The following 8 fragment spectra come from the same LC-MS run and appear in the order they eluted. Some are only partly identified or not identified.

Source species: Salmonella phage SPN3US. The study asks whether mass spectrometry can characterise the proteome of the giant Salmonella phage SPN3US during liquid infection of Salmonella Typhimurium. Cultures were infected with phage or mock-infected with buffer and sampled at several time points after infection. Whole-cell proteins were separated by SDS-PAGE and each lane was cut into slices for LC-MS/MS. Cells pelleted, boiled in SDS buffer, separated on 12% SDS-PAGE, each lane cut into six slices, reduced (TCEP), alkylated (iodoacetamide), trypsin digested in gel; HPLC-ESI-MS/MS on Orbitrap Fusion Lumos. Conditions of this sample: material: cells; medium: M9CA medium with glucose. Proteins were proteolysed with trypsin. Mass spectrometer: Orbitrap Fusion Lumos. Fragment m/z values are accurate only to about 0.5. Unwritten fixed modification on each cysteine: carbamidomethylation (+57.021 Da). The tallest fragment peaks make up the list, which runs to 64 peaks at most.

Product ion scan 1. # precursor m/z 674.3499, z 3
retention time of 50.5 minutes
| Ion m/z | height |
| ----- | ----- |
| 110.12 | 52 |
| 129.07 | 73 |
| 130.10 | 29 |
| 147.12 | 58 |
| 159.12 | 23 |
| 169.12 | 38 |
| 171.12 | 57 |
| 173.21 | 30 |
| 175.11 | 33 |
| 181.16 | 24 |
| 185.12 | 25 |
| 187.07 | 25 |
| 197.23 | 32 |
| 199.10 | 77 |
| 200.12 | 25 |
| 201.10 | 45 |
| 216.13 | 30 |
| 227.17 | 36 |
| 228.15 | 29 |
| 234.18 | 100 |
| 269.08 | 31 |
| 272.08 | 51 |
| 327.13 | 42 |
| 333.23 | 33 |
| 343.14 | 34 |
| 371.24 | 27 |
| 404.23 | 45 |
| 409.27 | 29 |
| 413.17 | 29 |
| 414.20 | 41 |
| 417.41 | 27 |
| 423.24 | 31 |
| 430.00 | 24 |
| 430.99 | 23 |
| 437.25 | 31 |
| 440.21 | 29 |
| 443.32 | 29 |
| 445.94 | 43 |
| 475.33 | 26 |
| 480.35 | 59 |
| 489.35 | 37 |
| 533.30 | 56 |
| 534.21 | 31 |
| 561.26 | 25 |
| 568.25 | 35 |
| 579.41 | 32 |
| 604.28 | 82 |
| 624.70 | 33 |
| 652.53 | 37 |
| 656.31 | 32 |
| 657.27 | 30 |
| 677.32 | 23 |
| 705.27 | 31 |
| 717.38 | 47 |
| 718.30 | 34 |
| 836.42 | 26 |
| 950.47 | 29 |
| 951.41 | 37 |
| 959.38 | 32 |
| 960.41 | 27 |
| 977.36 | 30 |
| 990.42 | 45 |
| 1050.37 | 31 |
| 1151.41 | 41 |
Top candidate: VSLHMHQGSPTQIAEAVSK with an M+1 precursor
Probability correct: 99%
Calculated monoisotopic mass: 2019.0208 Da; Matched intensity: 43%; Measured neutral mass: 2020.028 Da (M+1 peak); Residues the ladder does not order: V1-S2, L3-H4, P10-T11
Fragment annotation:
234.18	y2
604.28	y6
129.07	y1-18
147.12	y1
533.30	y5
110.12	imm. H
272.08	a3
717.38	y7
404.23	y4
445.94	b8(2+)
169.12	b2-18
652.53	b12(2+)
489.35	b9(2+)
568.25	b5
333.23	y3
437.25	b4
423.24	y8(2+)
705.27	b6
977.36	b9
409.27	a4
417.41	b7(2+)
187.07	b2
159.12	a2
677.32	a6

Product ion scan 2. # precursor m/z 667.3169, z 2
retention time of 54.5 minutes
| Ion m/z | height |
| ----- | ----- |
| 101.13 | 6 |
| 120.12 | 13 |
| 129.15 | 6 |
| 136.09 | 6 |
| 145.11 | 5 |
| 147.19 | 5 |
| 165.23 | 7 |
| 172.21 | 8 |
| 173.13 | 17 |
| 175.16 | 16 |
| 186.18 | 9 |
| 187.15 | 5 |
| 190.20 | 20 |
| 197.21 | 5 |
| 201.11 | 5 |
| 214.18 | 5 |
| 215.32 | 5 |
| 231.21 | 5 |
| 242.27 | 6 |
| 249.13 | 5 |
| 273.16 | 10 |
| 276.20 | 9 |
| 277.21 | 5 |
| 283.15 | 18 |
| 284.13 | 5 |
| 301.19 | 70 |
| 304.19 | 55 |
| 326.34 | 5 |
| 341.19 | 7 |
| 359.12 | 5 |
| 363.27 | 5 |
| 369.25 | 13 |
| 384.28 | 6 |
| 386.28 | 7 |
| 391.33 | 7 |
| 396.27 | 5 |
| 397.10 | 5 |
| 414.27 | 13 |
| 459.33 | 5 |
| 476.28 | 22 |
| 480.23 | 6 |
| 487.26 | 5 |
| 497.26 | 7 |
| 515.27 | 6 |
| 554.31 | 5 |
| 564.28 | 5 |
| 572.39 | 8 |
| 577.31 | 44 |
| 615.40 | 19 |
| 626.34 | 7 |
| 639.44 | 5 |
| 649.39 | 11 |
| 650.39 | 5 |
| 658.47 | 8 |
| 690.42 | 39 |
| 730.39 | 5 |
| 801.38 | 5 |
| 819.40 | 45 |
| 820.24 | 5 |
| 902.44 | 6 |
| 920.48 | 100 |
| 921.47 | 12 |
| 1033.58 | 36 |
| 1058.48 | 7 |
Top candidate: N[Deamidated]GQLTELTGDER
Probability correct: 98%
Calculated monoisotopic mass: 1332.6157 Da; Matched intensity: 68%; Measured neutral mass: 1332.619 Da; Residues the ladder does not order: N1-G2, G9-D10
Fragment annotation:
920.48	y8
301.19	b3
304.19	y2
819.40	y7
577.31	y5
690.42	y6
1033.58	y9
476.28	y4
283.15	b3-18
173.13	b2
175.16	y1
414.27	b4
921.47	y8 M+1
273.16	a3
658.47	precursor-18(2+)
497.26	b5-18
386.28	a4
626.34	b6-18
515.27	b5
902.44	y8-18
459.33	y4-17
396.27	b4-18
820.24	y7 M+1
487.26	a5
145.11	a2
801.38	y7-18

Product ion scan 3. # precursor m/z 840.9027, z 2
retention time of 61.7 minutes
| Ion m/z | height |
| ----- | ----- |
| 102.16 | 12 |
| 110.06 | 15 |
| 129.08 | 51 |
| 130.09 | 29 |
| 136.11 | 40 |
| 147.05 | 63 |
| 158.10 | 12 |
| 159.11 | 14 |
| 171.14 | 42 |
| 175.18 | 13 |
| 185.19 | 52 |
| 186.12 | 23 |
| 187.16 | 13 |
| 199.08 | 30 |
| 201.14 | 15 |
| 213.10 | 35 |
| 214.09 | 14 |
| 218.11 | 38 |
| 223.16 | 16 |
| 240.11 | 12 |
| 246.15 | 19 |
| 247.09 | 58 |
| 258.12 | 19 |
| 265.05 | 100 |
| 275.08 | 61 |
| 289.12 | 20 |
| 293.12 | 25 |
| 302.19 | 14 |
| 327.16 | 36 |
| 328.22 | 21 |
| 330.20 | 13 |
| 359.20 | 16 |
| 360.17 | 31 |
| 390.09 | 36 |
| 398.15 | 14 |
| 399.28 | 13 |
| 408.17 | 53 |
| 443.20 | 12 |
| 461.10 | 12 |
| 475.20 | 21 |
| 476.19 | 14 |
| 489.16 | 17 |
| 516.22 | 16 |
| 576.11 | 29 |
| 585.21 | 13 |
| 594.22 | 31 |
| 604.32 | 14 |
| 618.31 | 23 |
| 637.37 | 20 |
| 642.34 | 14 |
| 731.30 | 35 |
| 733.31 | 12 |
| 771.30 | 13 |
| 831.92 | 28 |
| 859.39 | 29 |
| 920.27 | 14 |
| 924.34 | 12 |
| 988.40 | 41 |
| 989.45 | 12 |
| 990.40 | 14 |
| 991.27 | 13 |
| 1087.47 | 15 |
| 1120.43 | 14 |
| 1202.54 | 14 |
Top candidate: [Acetyl]-SYDADVEKLEEAAAK
Probability correct: 75%
Measured neutral mass: 1679.791 Da
Fragment annotation:
265.05	a2
147.05	y1
275.08	b2-18
408.17	b3
129.08	y1-18
988.40	y9
136.11	imm. Y
218.11	y2
390.09	b3-18
731.30	y7
594.22	b5
360.17	y4
859.39	y8
576.11	b5-18
831.92	precursor-18(2+)
293.12	b2
618.31	y6
289.12	y3
637.37	y12(2+)
489.16	y5
1087.47	y10
201.14	y2-17
1202.54	y11
461.10	b4-18
989.45	y9 M+1
102.16	a1

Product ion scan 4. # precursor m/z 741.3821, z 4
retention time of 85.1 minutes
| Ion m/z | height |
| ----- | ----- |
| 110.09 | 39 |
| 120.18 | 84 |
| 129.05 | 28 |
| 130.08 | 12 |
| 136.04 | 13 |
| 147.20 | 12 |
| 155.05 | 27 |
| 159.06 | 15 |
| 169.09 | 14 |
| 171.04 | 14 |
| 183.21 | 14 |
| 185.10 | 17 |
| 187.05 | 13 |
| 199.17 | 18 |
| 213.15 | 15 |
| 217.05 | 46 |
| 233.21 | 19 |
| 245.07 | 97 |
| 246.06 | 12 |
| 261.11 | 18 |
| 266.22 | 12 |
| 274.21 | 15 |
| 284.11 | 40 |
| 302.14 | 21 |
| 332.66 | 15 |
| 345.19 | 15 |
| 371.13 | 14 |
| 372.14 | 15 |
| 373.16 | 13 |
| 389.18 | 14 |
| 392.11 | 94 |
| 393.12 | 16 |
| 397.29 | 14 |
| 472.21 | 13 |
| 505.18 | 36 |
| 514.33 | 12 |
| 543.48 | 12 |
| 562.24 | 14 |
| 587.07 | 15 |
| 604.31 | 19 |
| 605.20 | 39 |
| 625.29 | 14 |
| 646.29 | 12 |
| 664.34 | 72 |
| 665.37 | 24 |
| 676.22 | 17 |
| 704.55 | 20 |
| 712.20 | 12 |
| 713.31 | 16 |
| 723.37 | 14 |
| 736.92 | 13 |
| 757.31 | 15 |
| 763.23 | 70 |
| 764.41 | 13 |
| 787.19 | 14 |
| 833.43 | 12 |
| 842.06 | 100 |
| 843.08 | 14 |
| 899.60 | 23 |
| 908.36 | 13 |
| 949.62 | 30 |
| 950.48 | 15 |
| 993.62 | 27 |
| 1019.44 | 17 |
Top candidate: DEFIVAPGFSTDPLEEQHSVVPGLLHK with an M+1 precursor
Probability correct: 99%
Calculated monoisotopic mass: 2960.4920 Da; Matched intensity: 59%; Measured neutral mass: 2961.499 Da (M+1 peak); Residues the ladder does not order: D1-E2, P7-F9, S10-T11, P13-H18, S19-V21, P22-L24
Fragment annotation:
842.06	y15(2+)
245.07	b2
392.11	b3
120.18	imm. F
664.34	y6
763.23	y21(3+)
217.05	a2
284.11	y2
110.09	imm. H
505.18	b4
949.62	y9
129.05	y1-18
993.62	y18(2+)
665.37	y6 M+1
899.60	y16(2+)
604.31	b5
199.17	y3(2+)
393.12	b3 M+1
332.66	y6(2+)
950.48	y9 M+1
397.29	y3
147.20	y1

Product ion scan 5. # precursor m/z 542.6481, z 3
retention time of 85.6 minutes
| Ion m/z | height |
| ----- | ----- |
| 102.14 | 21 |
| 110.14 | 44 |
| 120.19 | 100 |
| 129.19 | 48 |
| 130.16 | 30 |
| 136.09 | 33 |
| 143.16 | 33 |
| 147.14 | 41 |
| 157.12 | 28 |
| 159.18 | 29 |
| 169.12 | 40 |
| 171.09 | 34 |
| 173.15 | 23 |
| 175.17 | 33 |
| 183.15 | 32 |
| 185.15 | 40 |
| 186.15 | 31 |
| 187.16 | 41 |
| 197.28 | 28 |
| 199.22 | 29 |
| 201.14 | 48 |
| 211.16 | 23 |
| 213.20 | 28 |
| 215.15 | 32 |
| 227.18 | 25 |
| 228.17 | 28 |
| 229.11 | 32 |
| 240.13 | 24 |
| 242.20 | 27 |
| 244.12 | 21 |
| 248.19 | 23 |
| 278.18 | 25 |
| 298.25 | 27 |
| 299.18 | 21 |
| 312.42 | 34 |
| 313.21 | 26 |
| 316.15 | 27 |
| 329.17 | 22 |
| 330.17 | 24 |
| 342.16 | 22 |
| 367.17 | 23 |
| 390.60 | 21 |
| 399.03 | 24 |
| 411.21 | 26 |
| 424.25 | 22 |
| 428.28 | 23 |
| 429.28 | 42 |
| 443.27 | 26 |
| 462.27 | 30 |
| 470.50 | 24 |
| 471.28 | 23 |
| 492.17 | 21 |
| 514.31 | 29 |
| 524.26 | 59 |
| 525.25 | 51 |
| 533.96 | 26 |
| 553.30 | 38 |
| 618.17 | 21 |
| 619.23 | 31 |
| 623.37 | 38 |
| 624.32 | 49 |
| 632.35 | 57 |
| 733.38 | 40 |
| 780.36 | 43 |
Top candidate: [Delta:H(2)C(2)]-LFHEAVGLTGITLTK
Probability correct: 85%
Calculated monoisotopic mass: 1624.9188 Da; Matched intensity: 26%; Measured neutral mass: 1624.922 Da; Residues the ladder does not order: L1-H3, V6-G7, G10-I11, T12-L13
Fragment annotation:
120.19	imm. F
632.35	y6
624.32	b5
110.14	imm. H
780.36	b7
147.14	y1
733.38	y7
553.30	b4
462.27	y4
367.17	y7(2+)
248.19	y2
424.25	b3
390.60	b7(2+)

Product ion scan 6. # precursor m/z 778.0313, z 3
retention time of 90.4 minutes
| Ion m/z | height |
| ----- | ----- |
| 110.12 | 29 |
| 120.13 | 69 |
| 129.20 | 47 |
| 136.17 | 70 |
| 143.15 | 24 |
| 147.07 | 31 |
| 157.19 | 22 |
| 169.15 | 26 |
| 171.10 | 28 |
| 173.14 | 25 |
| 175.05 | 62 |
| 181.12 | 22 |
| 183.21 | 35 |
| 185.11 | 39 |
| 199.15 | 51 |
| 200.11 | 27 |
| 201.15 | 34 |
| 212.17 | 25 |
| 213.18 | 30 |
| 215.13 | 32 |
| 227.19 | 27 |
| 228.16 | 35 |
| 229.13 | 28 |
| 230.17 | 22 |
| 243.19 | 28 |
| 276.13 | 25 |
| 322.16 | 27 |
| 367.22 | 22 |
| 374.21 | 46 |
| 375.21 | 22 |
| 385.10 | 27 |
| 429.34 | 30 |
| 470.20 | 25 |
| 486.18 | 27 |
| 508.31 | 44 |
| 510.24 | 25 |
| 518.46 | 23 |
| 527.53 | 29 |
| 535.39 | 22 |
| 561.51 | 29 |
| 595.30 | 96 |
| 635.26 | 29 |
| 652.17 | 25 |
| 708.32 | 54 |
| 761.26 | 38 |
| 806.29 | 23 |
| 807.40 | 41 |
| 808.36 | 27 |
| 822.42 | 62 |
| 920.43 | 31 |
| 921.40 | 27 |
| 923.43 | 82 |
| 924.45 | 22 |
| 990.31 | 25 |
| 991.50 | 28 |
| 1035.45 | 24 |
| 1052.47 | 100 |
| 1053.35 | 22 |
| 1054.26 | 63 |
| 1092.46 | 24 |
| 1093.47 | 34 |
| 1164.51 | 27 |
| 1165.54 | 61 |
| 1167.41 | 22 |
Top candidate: M[Oxidation]KDDEW[Trp->Kynurenin]NDIIETNLSSVFR
Probability correct: 45%
Next best: M[Oxidation]KDDEW[Trp->Kynurenin]NDILETNLSSVFR [45%]
Measured neutral mass: 2331.072 Da
Fragment annotation (best match):
1052.47	y9
595.30	y5
923.43	y8
120.13	imm. F
1054.26	b8
822.42	y7
175.05	y1
1165.54	y10
708.32	y6
508.31	y4
1093.47	y18(2+)
635.26	b5
322.16	y2
276.13	b2
470.20	b7(2+)
1035.45	y9-17
1167.41	b9
924.45	y8 M+1
1053.35	y9 M+1

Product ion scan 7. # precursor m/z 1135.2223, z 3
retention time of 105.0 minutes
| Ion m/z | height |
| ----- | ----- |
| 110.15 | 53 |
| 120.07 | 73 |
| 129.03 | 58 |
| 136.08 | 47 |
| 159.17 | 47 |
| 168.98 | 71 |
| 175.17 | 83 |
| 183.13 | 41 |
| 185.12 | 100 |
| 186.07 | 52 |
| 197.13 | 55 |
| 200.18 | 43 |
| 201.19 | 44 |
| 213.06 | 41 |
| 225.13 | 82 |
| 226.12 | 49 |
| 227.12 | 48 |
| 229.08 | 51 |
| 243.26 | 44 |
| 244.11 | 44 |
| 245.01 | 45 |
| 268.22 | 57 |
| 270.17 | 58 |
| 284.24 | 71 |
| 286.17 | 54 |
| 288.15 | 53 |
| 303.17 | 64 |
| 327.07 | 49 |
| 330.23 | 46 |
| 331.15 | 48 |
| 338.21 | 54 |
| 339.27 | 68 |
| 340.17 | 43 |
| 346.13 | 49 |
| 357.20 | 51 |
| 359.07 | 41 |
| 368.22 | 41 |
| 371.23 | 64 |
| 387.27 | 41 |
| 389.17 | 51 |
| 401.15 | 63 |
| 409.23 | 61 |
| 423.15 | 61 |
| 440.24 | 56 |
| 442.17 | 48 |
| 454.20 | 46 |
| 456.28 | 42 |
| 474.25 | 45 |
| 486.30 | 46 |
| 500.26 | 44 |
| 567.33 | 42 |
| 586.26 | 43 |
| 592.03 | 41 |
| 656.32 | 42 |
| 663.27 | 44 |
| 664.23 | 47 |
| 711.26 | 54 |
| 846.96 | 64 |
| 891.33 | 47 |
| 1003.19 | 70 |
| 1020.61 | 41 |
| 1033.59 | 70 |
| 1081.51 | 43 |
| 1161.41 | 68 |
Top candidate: GETTPAVVETAALSAAIQEESVAETESPRDESK with an M+1 precursor
Probability correct: 35%
Measured neutral mass: 3402.645 Da (M+1 peak)
Fragment annotation:
1003.19	y18(2+)
288.15	b3
389.17	b4
159.17	a2
486.30	b5
656.32	b7

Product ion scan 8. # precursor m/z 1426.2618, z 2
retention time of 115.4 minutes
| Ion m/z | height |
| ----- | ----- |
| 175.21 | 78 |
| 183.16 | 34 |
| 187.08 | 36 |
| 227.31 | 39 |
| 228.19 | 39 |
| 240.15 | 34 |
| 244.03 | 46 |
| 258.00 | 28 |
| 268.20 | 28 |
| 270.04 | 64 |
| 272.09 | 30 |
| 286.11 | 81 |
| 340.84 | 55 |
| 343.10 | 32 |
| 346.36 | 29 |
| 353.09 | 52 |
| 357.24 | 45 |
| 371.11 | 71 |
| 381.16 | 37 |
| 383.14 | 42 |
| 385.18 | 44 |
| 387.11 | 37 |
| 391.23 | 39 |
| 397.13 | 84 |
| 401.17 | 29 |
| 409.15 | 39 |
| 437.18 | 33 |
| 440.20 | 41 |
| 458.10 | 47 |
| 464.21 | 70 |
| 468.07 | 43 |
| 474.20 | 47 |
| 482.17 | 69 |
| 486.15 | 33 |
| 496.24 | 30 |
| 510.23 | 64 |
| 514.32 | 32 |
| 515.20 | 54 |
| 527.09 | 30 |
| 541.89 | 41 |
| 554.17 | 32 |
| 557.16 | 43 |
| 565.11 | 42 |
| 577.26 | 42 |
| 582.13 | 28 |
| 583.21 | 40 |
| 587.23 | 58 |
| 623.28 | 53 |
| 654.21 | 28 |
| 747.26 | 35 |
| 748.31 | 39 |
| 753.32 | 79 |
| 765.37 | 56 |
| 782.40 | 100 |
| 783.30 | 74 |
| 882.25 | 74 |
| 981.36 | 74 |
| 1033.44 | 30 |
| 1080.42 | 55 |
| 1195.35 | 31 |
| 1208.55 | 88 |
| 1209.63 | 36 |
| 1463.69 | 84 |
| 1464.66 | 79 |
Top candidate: DAGITFCPLGELLPASPESLPLGQIVR with an M+1 precursor
Probability correct: 90%
Calculated monoisotopic mass: 2849.4997 Da; Matched intensity: 20%; Measured neutral mass: 2850.509 Da (M+1 peak); Residues the ladder does not order: D1-A2, I4-T5, F6-L13, P14-S16, P17-L20, P21-G23, I25-R27
Fragment annotation:
782.40	y7
1208.55	y11
1463.69	y14
1464.66	y14 M+1
515.20	y4
458.10	b5
244.03	b3
387.11	y3
1209.63	y11 M+1
187.08	b2